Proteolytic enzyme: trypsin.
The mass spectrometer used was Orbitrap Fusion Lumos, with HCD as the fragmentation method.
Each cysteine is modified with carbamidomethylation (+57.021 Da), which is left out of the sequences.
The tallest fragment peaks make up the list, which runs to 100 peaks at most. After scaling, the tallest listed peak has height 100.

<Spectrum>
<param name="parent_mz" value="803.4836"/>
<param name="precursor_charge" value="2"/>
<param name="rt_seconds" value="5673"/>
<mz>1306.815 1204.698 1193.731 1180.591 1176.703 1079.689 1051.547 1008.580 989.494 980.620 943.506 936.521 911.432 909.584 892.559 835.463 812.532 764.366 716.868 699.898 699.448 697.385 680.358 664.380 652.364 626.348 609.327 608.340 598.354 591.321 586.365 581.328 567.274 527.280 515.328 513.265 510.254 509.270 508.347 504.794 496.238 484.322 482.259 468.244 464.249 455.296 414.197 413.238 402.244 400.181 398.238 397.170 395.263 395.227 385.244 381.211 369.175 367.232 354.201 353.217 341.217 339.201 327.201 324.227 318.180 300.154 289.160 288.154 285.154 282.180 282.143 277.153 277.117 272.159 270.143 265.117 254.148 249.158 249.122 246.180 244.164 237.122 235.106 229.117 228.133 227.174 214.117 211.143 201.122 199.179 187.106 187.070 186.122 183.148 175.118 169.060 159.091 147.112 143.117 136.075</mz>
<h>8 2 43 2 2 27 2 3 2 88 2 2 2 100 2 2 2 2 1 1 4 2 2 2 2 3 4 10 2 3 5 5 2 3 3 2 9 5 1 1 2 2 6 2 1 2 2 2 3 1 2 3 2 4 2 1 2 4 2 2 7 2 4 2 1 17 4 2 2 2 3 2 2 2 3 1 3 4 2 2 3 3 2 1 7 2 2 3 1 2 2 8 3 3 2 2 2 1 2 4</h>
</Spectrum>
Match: EGLLNVAPILALLGGR, probability 99%
Theoretical neutral mass: 1604.9614 Da | Error: -5.4 ppm | Share of listed intensity explained: 78% | Stretches of unproven order: E1-G2
What each peak is:
mz,ion
175.118,y1
289.160,y3
402.244,y4
515.328,y5
586.365,y6
699.448,y7
812.532,y8
909.584,y9
455.296,y9(2+)
980.620,y10
1079.689,y11
1193.731,y12
1306.815,y13
187.070,b2
300.154,b3
413.238,b4
527.280,b5
626.348,b6
697.385,b7
892.559,y9-17
1176.703,y12-17
169.060,b2-18
282.143,b3-18
395.227,b4-18
509.270,b5-18
510.254,b5-17
608.340,b6-18
609.327,b6-17
680.358,b7-17
272.159,a3
385.244,a4
598.354,a6
183.148,int PI-28
186.122,int NV-28
199.179,int LL-28
211.143,int PI
214.117,int NV
227.174,int LL
228.133,int LN
282.180,int API
285.154,int NVA
324.227,int PIL
327.201,int LNV
341.217,int LLN
395.263,int APIL
398.238,int GLLN
508.347,int PILAL